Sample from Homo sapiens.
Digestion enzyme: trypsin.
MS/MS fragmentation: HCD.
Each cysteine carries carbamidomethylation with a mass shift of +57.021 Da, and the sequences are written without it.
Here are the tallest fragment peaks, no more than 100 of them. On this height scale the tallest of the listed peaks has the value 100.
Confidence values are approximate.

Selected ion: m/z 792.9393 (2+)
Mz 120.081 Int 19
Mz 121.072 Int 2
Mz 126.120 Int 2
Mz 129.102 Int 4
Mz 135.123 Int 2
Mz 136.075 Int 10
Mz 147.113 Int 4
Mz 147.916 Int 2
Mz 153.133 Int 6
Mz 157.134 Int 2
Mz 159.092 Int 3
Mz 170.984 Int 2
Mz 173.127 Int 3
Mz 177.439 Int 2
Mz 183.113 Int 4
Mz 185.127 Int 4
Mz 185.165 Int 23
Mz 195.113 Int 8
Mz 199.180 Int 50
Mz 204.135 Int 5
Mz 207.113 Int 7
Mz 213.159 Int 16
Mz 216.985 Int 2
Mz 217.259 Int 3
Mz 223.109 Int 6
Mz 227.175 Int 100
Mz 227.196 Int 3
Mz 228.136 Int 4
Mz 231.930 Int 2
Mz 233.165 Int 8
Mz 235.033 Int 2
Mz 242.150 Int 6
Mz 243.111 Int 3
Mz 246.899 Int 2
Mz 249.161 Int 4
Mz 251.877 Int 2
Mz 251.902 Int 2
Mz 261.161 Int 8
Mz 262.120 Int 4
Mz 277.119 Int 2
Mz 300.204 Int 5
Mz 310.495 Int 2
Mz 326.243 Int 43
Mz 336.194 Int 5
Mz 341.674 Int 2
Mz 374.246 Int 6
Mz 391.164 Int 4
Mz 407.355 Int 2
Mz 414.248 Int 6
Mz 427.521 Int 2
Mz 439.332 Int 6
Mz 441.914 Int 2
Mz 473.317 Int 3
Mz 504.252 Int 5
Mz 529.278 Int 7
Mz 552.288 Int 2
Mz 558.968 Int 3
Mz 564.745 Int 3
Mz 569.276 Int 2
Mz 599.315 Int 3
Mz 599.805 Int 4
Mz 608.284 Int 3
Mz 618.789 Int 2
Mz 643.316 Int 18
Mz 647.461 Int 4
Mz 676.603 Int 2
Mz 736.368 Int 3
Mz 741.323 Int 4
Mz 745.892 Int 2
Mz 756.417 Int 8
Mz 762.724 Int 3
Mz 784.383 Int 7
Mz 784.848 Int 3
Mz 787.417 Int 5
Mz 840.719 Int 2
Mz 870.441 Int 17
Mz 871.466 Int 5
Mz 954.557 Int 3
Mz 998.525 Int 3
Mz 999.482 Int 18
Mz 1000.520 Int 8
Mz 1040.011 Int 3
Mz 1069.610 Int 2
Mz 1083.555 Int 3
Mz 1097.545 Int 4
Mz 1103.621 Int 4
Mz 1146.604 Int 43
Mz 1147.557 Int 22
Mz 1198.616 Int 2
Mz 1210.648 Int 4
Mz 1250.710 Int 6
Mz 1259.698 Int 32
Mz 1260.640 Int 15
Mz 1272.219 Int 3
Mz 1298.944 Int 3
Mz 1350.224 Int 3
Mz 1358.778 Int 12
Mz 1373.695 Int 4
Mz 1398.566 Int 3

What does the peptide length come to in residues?
Residue count: 13.

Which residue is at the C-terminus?
Lysine (K)

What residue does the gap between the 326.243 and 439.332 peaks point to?
The residue mass of leucine or isoleucine (L/I) is 113.084, which matches the gap of 113.089.

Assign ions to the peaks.
m/z 153.133: y1 +K[+6.0201]
m/z 300.204: y2 +F
m/z 414.248: y3 +N
m/z 529.278: y4 +D
m/z 643.316: y5 +N
m/z 756.417: y6 +I
m/z 870.441: y7 +N
m/z 999.482: y8 +E
m/z 227.175: b2 +LL
m/z 326.243: b3 +V
m/z 439.332: b4 +I
m/z 135.123: y1-18
m/z 199.180: a2
m/z 185.165: int(LV-28)
m/z 213.159: int(LV)
m/z 228.136: int(NI)
m/z 233.165: int(IF-28)
m/z 261.161: int(IF)
m/z 262.120: int(NF)
m/z 277.119: int(FE)
m/z 391.164: int(FEN)
m/z 473.317: int(LVIF)
m/z 504.252: int(IFEN)
m/z 120.081: imm F

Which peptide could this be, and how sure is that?
LLVIFENINDNFK[+6.0201]
Probability correct: 0.99

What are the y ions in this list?
y1, y2, y3, y4, y5, y6, y7 and y8.

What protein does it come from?
Armadillo repeat-containing X-linked protein 3 (ARMCX3, Q9UH62), residues 305 to 317.

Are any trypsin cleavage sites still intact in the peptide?
None.